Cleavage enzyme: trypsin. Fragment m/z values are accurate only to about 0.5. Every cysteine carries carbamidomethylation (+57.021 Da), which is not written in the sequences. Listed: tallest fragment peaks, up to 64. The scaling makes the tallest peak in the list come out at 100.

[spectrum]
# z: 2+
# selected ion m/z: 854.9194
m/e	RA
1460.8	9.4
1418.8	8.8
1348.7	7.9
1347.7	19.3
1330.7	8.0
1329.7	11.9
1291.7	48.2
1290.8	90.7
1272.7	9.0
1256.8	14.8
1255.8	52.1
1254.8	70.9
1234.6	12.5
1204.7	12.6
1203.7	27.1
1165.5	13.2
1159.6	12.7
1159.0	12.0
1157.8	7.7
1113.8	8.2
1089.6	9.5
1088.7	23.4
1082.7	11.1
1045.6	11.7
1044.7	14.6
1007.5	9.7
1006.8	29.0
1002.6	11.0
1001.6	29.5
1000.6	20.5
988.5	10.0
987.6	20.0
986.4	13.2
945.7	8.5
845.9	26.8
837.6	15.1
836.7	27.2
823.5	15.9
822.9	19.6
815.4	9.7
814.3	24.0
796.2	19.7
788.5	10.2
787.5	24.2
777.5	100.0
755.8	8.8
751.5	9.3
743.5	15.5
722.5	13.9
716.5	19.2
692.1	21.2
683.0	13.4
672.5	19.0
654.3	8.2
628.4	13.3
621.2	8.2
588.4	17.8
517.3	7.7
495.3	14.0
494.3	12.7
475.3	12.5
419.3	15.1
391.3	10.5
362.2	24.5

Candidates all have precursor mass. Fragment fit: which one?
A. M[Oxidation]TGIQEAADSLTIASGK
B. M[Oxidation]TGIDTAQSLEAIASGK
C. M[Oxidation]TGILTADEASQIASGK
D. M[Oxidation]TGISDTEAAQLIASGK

Choice D, M[Oxidation]TGISDTEAAQLIASGK. b and y ions matched to peaks: 9 for A, 10 for B, 8 for C and 17 for D.

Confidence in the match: 0.99
Interpreted peaks: 362.2 = y4, 391.3 = a4, 419.3 = b4, 475.3 = y5, 494.3 = y10(2+), 588.4 = y6, 621.2 = b6, 716.5 = y7, 787.5 = y8, 788.5 = y8 isotope, 845.9 = precursor-H2O(2+), 987.6 = y10, 988.5 = y10 isotope, 1088.7 = y11, 1089.6 = y11 isotope, 1203.7 = y12, 1204.7 = y12 isotope, 1234.6 = b12, 1272.7 = y13-H2O, 1290.8 = y13, 1291.7 = y13 isotope, 1329.7 = b13-H2O, 1347.7 = b13, 1348.7 = b13 isotope, 1418.8 = b14, 1460.8 = y15